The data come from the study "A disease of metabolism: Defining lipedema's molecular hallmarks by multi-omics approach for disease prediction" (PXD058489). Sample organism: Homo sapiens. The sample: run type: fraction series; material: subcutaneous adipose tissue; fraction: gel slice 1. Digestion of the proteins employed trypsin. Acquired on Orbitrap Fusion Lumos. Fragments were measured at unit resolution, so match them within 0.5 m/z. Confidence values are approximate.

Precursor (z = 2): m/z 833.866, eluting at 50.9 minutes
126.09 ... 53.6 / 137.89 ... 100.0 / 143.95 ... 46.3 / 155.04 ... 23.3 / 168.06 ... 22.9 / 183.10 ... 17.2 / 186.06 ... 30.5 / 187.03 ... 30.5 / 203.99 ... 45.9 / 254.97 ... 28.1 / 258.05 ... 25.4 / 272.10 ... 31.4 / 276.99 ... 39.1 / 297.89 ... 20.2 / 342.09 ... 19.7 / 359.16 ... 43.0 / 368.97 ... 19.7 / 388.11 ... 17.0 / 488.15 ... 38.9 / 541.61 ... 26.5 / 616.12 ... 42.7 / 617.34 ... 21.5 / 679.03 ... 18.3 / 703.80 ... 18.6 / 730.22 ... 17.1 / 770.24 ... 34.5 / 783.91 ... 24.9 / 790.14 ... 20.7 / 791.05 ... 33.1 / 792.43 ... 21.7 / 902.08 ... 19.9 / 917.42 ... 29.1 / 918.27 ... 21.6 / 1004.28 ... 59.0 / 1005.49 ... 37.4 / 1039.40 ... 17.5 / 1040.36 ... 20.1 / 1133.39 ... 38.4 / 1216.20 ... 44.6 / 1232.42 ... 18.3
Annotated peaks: y2 at 272.10, y3 at 359.16, y4 at 488.15, y5 at 616.12, y8 at 917.42, y9 at 1004.28, y10 at 1133.39, b3 at 258.05, y3-NH3 at 342.09, b2-H2O at 183.10, b4-H2O at 368.97, y8 isotope at 918.27
Best match: EAGEM(ox)ESSTLQESPR
P(correct): 0.99
Modifications: oxidation on M5
Chemical formula: C65H107N19O30S
Calculated monoisotopic mass: 1665.7152 Da
Explained intensity: 31%
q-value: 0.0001
From protein: Rho GTPase-activating protein 31 (ARHGAP31, Q2M1Z3)
Location: 617-631
Protein's organism: Homo sapiens
Residues whose order the peaks leave open: E1-G3, E4-M5, S8-L10, P14-R15